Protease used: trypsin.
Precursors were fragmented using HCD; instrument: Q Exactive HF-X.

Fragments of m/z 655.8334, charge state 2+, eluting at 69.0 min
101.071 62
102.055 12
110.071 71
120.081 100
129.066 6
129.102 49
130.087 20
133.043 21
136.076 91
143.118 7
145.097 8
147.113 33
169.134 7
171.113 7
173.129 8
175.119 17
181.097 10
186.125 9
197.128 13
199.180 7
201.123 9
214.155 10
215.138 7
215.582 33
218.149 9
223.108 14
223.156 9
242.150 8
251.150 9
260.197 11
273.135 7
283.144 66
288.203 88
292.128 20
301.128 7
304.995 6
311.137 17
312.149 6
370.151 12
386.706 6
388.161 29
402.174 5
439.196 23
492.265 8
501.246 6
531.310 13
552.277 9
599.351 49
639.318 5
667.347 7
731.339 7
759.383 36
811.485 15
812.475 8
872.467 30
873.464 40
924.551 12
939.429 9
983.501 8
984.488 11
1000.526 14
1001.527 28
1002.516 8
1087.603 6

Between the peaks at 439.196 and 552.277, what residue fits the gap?
The step is 113.081; leucine or isoleucine (L/I) has residue mass 113.084 and matches it.

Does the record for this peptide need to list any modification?
Yes: carbamidomethylation on C5.

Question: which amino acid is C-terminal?
Arginine (R)

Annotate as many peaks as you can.
175.119 y1 +R
288.203 y2 +L
599.351 y5 +PVD
759.383 y6 +C(cam)
872.467 y7 +L
1000.526 y8 +Q
311.137 b2 +FY
439.196 b3 +Q
552.277 b4 +L
983.501 y8-NH3
283.144 a2
169.134 internal-PV-CO
197.128 internal-PV
214.155 internal-QL-CO
242.150 internal-QL
292.128 internal-YQ
101.071 Q immonium
120.081 F immonium
133.043 C(cam) immonium
136.076 Y immonium

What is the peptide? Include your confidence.
1. FYQLC(cam)PVDLR [secure, 99%]

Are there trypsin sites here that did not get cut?
Zero.

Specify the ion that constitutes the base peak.
m/z 120.081 = F immonium; the immonium ion of phenylalanine.